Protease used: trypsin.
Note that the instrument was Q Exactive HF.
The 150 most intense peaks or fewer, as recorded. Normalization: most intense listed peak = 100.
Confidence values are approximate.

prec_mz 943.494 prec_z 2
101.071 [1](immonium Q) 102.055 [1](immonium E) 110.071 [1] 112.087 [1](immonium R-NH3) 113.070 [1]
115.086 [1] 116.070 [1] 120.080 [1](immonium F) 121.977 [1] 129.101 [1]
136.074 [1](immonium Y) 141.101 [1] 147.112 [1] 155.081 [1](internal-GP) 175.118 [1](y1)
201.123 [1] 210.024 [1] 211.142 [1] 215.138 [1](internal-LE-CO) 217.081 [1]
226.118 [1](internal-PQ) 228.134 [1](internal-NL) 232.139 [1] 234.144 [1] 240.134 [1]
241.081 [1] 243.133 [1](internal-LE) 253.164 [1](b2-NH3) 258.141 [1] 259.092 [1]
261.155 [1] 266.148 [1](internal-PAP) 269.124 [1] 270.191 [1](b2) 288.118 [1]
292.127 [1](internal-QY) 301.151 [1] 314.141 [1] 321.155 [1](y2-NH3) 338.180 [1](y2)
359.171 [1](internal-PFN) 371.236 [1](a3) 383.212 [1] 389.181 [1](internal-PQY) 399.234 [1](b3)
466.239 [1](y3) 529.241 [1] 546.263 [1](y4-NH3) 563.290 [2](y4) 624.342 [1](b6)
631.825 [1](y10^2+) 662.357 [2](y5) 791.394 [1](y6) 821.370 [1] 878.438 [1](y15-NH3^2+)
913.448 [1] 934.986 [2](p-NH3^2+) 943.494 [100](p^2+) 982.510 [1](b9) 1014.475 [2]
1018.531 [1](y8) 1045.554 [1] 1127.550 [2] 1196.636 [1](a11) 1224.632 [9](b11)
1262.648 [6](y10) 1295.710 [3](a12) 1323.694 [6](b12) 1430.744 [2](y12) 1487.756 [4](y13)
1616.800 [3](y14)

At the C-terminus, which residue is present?
Arginine, symbol R.

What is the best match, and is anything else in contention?
IREGPAPFNLEVPQYR
Confidence: confident, 99%
Also possible: nothing close

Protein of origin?
Cytochrome b-c1 complex subunit Rieske, mitochondrial (PPAR00522_LOCUS325, A0A7S0UN45, Polytomella parva), residues 228 to 243.

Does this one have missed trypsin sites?
1, namely after R2.